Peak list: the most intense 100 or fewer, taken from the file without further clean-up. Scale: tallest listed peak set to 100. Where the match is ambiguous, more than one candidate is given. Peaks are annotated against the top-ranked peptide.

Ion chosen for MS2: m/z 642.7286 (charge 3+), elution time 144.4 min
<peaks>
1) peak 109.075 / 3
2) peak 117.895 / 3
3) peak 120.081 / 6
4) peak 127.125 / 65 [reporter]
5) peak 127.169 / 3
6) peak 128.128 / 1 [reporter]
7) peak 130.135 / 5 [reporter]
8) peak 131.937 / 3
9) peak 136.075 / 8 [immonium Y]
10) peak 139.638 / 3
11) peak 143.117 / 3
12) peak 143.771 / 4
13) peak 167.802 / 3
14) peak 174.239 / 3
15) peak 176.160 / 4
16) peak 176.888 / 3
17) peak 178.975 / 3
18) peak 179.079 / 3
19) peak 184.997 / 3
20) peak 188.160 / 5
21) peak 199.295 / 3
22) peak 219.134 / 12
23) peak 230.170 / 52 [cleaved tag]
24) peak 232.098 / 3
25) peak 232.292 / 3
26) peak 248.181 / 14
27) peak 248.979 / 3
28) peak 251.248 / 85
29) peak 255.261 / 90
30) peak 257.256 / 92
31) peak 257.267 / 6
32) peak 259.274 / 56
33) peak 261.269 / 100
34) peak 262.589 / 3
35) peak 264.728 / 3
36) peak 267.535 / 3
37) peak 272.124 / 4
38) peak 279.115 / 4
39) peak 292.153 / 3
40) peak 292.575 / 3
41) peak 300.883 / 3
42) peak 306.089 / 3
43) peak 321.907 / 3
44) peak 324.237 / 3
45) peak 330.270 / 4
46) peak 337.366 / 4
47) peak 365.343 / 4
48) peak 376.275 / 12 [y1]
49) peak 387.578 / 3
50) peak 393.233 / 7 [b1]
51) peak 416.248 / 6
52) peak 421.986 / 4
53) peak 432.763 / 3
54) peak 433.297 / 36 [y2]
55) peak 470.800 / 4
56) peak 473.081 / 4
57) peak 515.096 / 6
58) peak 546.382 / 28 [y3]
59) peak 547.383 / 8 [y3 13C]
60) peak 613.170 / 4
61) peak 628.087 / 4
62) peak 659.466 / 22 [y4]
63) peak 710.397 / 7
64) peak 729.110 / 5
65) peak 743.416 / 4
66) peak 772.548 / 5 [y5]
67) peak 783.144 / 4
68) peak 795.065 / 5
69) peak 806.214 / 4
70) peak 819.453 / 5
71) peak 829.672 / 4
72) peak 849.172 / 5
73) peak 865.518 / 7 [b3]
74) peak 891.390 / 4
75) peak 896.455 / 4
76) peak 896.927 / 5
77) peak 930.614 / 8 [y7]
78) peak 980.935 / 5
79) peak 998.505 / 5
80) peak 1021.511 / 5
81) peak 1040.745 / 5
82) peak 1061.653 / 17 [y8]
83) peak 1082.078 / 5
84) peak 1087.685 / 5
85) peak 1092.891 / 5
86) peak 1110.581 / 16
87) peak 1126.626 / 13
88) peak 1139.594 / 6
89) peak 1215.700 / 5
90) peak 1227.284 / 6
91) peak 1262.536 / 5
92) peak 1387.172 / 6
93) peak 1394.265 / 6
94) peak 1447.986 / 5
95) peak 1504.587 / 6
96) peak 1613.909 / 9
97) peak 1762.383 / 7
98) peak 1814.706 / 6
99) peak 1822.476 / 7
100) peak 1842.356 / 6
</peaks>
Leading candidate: (+229.16)-YK(+229.16)DMGTILLGK(+229.16) (90%)
Monoisotopic mass: 1925.1628 Da
Matched intensity: 26%
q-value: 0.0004
Order not shown by the fragments: K2-D3, G5-T6

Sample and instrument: organism=Mytilus galloprovincialis. Sample conditions: run type: fraction series; material: gills; mixed conditions: control, solvent control (acetone) and TDCPP 10 µg/L at 7 and 28 days; extract: high pH reversed-phase peptide fraction; fraction: fraction 8. Peptides were generated by digestion with trypsin. Measured on LTQ Orbitrap Elite.